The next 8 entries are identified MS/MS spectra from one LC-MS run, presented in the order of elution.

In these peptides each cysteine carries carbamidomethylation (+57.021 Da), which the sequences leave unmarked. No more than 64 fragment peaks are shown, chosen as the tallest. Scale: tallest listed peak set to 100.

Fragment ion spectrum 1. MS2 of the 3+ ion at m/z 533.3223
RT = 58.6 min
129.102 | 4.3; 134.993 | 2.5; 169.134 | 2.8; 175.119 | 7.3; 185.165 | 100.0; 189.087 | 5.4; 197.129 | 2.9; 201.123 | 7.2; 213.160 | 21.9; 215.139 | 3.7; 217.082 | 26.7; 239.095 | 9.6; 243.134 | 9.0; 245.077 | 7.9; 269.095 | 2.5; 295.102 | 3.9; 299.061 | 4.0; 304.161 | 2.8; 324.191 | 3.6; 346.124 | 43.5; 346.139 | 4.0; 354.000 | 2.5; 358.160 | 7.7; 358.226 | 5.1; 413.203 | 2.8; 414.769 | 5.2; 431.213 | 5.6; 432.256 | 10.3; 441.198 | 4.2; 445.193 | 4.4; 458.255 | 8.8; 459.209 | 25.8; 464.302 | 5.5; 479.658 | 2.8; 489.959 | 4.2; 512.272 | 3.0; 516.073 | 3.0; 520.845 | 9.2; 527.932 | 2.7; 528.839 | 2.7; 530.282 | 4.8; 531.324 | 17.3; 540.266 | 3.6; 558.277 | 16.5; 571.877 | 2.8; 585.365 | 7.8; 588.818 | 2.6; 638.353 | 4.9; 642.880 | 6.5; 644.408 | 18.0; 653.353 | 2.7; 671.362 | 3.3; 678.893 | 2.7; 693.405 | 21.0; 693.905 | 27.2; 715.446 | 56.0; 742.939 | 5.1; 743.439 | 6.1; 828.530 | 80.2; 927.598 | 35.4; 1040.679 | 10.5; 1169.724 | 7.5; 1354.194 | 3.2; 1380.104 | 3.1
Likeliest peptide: LVTDELVIALVKER - 0.99
Calculated monoisotopic mass: 1596.9451 Da
Mass error: +0.0 ppm
Matched intensity: 86%
Cleavages seen: 13 of 13
Protein match: Adenylate kinase (adk, P69442)
Protein positions: 58-71
Taxon: Escherichia coli
Stretches of unproven order: none
Interpreted peaks: 175.119 -> y1 | 185.165 -> a2 | 189.087 -> internal TD-28 | 201.123 -> internal VT | 213.160 -> b2 | 215.139 -> internal EL-28 | 217.082 -> internal TD | 243.134 -> internal EL | 245.077 -> internal DE | 304.161 -> y2 | 346.124 -> internal TDE | 358.160 -> internal DEL | 358.226 -> y6^2 | 414.769 -> y7^2 | 432.256 -> y3 | 445.193 -> internal VTDE | 459.209 -> internal TDEL | 464.302 -> y8^2 | 520.845 -> y9^2 | 530.282 -> a5 | 531.324 -> y4 | 540.266 -> b5-18 | 558.277 -> b5 | 585.365 -> y10^2 | 642.880 -> y11^2 | 644.408 -> y5 | 653.353 -> b6-18 | 671.362 -> b6 | 693.405 -> y12^2 | 693.905 -> y12^2+i | 715.446 -> y6 | 742.939 -> y13^2 | 743.439 -> y13^2+i | 828.530 -> y7 | 927.598 -> y8 | 1040.679 -> y9 | 1169.724 -> y10

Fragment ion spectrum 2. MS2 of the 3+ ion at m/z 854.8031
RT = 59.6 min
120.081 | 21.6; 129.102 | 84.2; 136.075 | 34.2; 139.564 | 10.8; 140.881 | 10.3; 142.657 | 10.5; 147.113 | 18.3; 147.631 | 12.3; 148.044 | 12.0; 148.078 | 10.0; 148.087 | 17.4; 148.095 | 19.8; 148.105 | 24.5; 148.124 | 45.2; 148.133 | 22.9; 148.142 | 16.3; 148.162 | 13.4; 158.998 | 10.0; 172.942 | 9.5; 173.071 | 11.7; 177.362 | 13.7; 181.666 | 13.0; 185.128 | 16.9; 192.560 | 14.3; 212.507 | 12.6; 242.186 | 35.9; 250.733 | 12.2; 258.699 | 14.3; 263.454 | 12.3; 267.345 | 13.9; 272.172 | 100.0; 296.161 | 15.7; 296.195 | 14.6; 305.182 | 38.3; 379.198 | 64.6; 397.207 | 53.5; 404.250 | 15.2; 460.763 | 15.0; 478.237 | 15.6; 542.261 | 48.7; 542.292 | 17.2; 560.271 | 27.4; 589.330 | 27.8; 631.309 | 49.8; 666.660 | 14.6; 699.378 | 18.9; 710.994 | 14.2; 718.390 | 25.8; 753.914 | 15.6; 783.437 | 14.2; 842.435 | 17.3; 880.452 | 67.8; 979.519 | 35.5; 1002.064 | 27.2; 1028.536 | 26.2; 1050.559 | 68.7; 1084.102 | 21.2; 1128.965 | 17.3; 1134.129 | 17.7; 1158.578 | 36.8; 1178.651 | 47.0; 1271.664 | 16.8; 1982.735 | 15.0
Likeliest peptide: [Gln->pyro-Glu]-QALTYAVNKDAIIKAVYQGAGVSAK - 0.99
Calculated monoisotopic mass: 2561.3853 Da
Mass error: +0.8 ppm
Matched intensity: 55%
Cleavages seen: 14 of 24
Protein match: Dipeptide-binding protein (dppA, P23847)
Protein positions: 311-335
Taxon: Escherichia coli
Stretches of unproven order: Q1-L3, V7-A11, Y17-Q18, G19-G21, S23-A24
Interpreted peaks: 129.102 -> y1-18 | 136.075 -> imm Y | 147.113 -> y1 | 185.128 -> internal AL | 242.186 -> internal IK | 296.161 -> b3 | 305.182 -> y3 | 379.198 -> b4-18 | 397.207 -> b4 | 404.250 -> y4 | 542.261 -> b5-18 | 560.271 -> b5 | 589.330 -> y7 | 631.309 -> b6 | 699.378 -> y8-18 | 783.437 -> b15-18^2 | 880.452 -> y9 | 979.519 -> y10 | 1002.064 -> y20^2 | 1050.559 -> y11 | 1134.129 -> y22^2 | 1158.578 -> b11 | 1178.651 -> y12 | 1271.664 -> b12

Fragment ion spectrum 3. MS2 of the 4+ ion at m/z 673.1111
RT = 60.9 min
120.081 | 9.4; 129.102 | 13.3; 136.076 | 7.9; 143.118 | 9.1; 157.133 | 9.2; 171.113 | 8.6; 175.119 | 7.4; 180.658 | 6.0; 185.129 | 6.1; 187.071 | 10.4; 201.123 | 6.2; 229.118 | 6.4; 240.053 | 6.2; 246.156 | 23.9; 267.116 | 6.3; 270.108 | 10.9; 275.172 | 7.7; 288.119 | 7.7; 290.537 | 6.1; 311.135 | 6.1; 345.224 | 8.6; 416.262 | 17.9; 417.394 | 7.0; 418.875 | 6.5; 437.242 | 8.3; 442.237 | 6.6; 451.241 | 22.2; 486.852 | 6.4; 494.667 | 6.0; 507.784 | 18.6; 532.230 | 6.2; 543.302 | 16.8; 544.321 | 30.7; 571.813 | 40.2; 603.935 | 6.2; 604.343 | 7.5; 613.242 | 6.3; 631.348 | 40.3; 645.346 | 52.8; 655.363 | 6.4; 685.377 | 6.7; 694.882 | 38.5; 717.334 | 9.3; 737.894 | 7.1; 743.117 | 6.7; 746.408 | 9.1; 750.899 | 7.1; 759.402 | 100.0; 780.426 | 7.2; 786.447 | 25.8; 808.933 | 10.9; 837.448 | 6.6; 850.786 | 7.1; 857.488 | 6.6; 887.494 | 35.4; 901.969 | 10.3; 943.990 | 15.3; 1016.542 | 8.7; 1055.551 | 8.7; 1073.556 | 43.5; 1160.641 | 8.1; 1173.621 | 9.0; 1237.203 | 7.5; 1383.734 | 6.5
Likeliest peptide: HRNGVHTVLAGFVEVGETLEQAVAR - 0.99
Calculated monoisotopic mass: 2688.4096 Da
Mass error: +2.1 ppm
Matched intensity: 69%
Cleavages seen: 16 of 24
Protein match: NAD-capped RNA hydrolase NudC (nudC, Q8X6X7)
Protein positions: 149-173
Taxon: Escherichia coli
Stretches of unproven order: H1-V8, L19-E20
Interpreted peaks: 120.081 -> imm F | 143.118 -> internal AV-28 | 157.133 -> internal LA-28 | 171.113 -> internal AV | 175.119 -> y1 | 185.129 -> internal LA | 187.071 -> internal GE | 201.123 -> internal TV | 229.118 -> internal VE | 246.156 -> y2 | 270.108 -> internal GET-18 | 288.119 -> internal GET | 345.224 -> y3 | 416.262 -> y4 | 442.237 -> b8-18^2 | 451.241 -> b8^2 | 507.784 -> b9^2 | 543.302 -> b10^2 | 544.321 -> y5 | 571.813 -> b11^2 | 645.346 -> b12^2 | 694.882 -> b13^2 | 759.402 -> b14^2 | 786.447 -> y7 | 808.933 -> b15^2 | 837.448 -> b16^2 | 887.494 -> y8 | 901.969 -> b17^2 | 1016.542 -> y9 | 1055.551 -> y10-18 | 1073.556 -> y10

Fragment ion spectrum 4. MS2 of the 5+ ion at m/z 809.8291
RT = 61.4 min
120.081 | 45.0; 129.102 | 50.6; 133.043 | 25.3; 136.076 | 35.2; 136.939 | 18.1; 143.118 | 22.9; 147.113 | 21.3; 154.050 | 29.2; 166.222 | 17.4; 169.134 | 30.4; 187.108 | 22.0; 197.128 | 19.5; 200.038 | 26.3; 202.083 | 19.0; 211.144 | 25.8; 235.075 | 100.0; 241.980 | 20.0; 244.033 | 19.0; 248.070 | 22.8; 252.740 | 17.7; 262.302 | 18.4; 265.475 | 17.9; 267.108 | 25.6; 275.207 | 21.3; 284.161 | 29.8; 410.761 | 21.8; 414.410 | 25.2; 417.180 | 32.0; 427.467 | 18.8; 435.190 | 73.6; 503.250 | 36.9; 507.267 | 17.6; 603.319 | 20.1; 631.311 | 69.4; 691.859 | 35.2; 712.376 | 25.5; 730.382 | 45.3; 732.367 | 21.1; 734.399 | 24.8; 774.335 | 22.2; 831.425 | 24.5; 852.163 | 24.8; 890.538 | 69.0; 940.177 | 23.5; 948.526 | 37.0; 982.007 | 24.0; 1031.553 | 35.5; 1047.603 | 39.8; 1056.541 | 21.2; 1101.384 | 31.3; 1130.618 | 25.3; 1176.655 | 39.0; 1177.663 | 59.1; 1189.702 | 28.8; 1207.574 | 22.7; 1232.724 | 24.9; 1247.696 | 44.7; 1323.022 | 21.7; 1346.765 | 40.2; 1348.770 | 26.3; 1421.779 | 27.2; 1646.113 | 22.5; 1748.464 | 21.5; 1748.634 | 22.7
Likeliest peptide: SM[Oxidation]ISPVVCSNIDDFSGLIIKAQGHIVAGQTPLYEIKK - 0.90
Calculated monoisotopic mass: 4044.1064 Da
Mass error: +0.7 ppm
Matched intensity: 46%
Cleavages seen: 12 of 36
Protein match: PTS system N-acetylglucosamine-specific EIICBA component (nagE, P09323)
Protein positions: 612-648
Taxon: Escherichia coli
Stretches of unproven order: S1-M2, I3-S4, P5-V6, C8-F14, S15-I18, I19-I25, G28-T30, P31-I35
Interpreted peaks: 120.081 -> imm F | 129.102 -> y1-18 | 133.043 -> imm C(cam) | 136.076 -> imm Y | 147.113 -> y1 | 235.075 -> b2 | 275.207 -> y2 | 284.161 -> b3-64 | 417.180 -> b4-18 | 435.190 -> b4 | 503.250 -> internal PLYE | 603.319 -> a6 | 631.311 -> b6 | 712.376 -> b7-18 | 730.382 -> b7 | 890.538 -> y7 | 1047.603 -> y19^2 | 1176.655 -> y10 | 1232.724 -> y23^2 | 1247.696 -> y11 | 1346.765 -> y12

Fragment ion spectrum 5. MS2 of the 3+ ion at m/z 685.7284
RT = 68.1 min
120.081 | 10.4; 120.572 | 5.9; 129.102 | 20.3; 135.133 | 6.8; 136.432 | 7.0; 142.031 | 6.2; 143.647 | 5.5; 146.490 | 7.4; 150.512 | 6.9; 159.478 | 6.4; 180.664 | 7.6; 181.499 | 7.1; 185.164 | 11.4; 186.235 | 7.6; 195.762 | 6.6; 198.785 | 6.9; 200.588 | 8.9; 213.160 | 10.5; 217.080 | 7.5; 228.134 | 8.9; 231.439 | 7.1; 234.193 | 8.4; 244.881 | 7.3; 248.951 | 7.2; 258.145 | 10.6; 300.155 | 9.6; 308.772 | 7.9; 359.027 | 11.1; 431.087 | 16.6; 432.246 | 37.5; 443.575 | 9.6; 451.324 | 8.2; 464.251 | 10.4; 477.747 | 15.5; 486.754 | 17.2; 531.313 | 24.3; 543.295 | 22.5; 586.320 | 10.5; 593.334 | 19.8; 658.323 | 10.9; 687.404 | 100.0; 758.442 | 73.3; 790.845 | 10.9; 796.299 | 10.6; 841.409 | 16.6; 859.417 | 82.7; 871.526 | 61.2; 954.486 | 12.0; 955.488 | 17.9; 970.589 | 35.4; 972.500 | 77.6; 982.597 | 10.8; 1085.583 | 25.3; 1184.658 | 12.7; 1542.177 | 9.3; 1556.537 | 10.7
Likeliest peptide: ESGKASLADIIVLAGVVGVEK - 0.90
Calculated monoisotopic mass: 2054.1623 Da
Mass error: +0.5 ppm
Matched intensity: 69%
Cleavages seen: 9 of 20
Protein match: Catalase-peroxidase 1 (katG1, Q7A978)
Protein positions: 519-539
Taxon: Escherichia coli
Stretches of unproven order: E1-S2, G3-D9, G15-V16, G18-K21
Interpreted peaks: 129.102 -> y1-18 | 185.164 -> internal IV-28 | 213.160 -> internal IV | 217.080 -> b2 | 228.134 -> internal AGV | 258.145 -> y2-18 | 300.155 -> internal LAD | 432.246 -> y4 | 477.747 -> b10-18^2 | 486.754 -> b10^2 | 531.313 -> y5 | 543.295 -> b11^2 | 687.404 -> y7 | 758.442 -> y8 | 841.409 -> b9-18 | 859.417 -> b9 | 871.526 -> y9 | 954.486 -> b10-18 | 970.589 -> y10 | 972.500 -> b10 | 1085.583 -> b11 | 1184.658 -> b12

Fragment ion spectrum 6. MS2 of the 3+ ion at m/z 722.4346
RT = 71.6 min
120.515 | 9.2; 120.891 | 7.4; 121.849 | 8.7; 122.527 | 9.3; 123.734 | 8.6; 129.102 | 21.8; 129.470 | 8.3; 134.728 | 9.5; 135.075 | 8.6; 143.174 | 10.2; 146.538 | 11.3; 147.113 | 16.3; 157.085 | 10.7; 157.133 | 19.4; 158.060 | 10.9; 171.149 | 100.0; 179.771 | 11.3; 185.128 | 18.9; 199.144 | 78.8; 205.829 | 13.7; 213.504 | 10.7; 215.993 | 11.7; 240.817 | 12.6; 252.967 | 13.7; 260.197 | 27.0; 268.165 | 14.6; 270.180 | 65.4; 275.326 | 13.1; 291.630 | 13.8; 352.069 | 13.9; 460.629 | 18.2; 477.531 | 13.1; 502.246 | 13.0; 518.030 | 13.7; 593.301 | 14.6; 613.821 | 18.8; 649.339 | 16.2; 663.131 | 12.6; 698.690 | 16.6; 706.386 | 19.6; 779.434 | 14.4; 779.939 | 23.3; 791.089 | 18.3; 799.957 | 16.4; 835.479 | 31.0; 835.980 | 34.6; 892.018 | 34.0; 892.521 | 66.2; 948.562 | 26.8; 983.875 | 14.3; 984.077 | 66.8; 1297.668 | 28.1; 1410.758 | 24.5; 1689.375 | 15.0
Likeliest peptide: VVAILLNDEVRSADLLAILK - 0.90
Calculated monoisotopic mass: 2164.2831 Da
Mass error: -0.5 ppm
Matched intensity: 49%
Cleavages seen: 6 of 19
Protein match: Catalase HPII (katE, P21179)
Protein positions: 602-621
Taxon: Escherichia coli
Stretches of unproven order: L6-I18
Interpreted peaks: 129.102 -> y1-18 | 147.113 -> y1 | 171.149 -> a2 | 199.144 -> b2 | 260.197 -> y2 | 270.180 -> b3 | 835.479 -> y15^2 | 835.980 -> y15^2+i | 892.018 -> y16^2 | 892.521 -> y16^2+i | 948.562 -> y17^2 | 984.077 -> y18^2

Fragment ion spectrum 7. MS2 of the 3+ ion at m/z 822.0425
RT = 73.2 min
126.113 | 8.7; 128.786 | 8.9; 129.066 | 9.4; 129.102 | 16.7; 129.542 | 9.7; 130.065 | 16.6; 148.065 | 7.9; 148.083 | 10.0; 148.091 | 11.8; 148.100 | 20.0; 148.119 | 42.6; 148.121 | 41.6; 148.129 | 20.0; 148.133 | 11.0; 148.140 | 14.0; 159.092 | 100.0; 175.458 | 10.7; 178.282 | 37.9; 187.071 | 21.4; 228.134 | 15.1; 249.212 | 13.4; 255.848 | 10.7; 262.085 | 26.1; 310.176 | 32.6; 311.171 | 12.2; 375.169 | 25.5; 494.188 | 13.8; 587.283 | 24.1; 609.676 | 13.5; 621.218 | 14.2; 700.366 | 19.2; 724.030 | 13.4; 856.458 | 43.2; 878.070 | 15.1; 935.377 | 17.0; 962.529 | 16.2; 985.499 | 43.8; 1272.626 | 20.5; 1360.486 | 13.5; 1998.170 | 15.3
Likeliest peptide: M[Oxidation]NIDTDTQWATWEGVLNYYK - 0.90
Calculated monoisotopic mass: 2463.1053 Da
Mass error: +0.2 ppm
Matched intensity: 50%
Cleavages seen: 9 of 19
Protein match: Fructose-bisphosphate aldolase class 2 (fbaA, P0AB72)
Protein positions: 286-305
Taxon: Escherichia coli
Stretches of unproven order: M1-N2, D4-Q8, W9-A10, T11-W12, G14-V15, N17-Y18, Y19-K20
Interpreted peaks: 129.102 -> y1-18 | 159.092 -> imm W | 187.071 -> internal EG | 228.134 -> internal NI | 262.085 -> b2 | 310.176 -> y2 | 311.171 -> b3-64 | 375.169 -> b3 | 587.283 -> y4 | 700.366 -> y5 | 856.458 -> y7 | 935.377 -> b8 | 985.499 -> y8 | 1272.626 -> y10

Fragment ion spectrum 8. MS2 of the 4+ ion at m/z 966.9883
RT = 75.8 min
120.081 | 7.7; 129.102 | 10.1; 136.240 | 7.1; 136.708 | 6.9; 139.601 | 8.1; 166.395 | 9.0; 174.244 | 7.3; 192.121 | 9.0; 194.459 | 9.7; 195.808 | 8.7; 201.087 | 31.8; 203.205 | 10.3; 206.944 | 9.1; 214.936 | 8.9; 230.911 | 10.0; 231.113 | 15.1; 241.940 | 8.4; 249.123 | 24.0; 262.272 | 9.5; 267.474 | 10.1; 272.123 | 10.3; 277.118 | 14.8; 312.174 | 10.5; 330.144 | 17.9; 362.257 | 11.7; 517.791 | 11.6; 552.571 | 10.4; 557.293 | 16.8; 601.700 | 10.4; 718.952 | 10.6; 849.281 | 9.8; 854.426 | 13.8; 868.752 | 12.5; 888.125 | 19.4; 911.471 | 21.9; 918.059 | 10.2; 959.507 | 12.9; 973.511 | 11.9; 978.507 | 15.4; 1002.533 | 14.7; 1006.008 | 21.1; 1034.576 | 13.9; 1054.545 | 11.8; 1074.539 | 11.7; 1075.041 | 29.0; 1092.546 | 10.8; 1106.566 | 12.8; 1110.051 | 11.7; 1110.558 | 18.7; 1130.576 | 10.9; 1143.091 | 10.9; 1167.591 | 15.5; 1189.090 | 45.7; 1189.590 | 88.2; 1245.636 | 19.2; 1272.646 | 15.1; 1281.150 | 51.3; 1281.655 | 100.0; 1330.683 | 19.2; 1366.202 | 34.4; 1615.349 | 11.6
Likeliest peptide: EFAEATGIDSLAVAIGTAHGMYASAPALDFSRLENIR - 0.90
Calculated monoisotopic mass: 3863.9152 Da
Mass error: +2.3 ppm
Matched intensity: 55%
Cleavages seen: 11 of 36
Protein match: D-tagatose-1,6-bisphosphate aldolase subunit GatY (gatY, Q8X4R2)
Protein positions: 162-198
Taxon: Escherichia coli
Stretches of unproven order: E1-F2, A3-A5, T6-L11, G16-T17, G20-D29, F30-R37
Interpreted peaks: 120.081 -> imm F | 249.123 -> a2 | 272.123 -> internal AEA | 277.118 -> b2 | 330.144 -> b3-18 | 517.791 -> y8^2 | 1006.008 -> y18^2 | 1034.576 -> y8 | 1074.539 -> y19^2 | 1075.041 -> y19^2+i | 1106.566 -> y32^3 | 1110.051 -> y20^2 | 1110.558 -> y20^2+i | 1189.090 -> y22^2 | 1189.590 -> y22^2+i | 1245.636 -> y23^2 | 1272.646 -> y24-17^2 | 1281.150 -> y24^2 | 1281.655 -> y24^2+i | 1330.683 -> y25^2 | 1366.202 -> y26^2

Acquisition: Species: Escherichia coli. E. coli K-12 lysate SEC-fractionated, crosslinked with DSS, pooled, reduced/alkylated, LysC/trypsin digested, SCX and hSAX fractionated; nano-RP C18 50 cm LC, Q Exactive HF (or Fusion Lumos), top10 stepped-HCD, precursors z=3-6. Sample conditions: material: Fanconi anaemia monoubiquitin ligase complex; extract: SCX fractionation; fraction: SCX 25 to 28. The proteins underwent trypsin digestion.